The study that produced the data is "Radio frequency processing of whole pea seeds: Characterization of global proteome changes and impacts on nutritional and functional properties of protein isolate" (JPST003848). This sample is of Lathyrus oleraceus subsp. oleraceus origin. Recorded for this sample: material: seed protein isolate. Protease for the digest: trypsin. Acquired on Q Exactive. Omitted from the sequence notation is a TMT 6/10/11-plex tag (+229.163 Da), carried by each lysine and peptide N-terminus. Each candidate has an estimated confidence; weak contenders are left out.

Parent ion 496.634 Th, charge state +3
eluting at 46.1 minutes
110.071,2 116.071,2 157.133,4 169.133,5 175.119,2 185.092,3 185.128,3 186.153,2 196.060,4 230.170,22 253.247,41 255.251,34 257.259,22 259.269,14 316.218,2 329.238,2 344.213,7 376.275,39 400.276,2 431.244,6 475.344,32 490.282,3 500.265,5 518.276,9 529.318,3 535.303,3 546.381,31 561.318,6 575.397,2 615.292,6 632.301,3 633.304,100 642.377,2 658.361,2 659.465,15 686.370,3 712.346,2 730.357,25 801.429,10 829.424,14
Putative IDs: {"NSSDPVLAVK": "99%"}
PTMs: only the fixed ones; Elemental formula: C60[13C]8H116N14[15N]2O20; Backbone bonds with an ion: 9 of 9; Residues the ladder does not order: none
Fragment ions:
157.13  int(LA-CO)
185.13  int(LA)
230.17  cleaved tag
316.22  a1
344.21  b1
376.28  y1
431.24  b2
475.34  y2
490.28  a3
500.27  b3-H2O
518.28  b3
546.38  y3
615.29  b4-H2O
633.30  b4
659.47  y4
712.35  b5-H2O
730.36  b5
801.43  a6
829.42  b6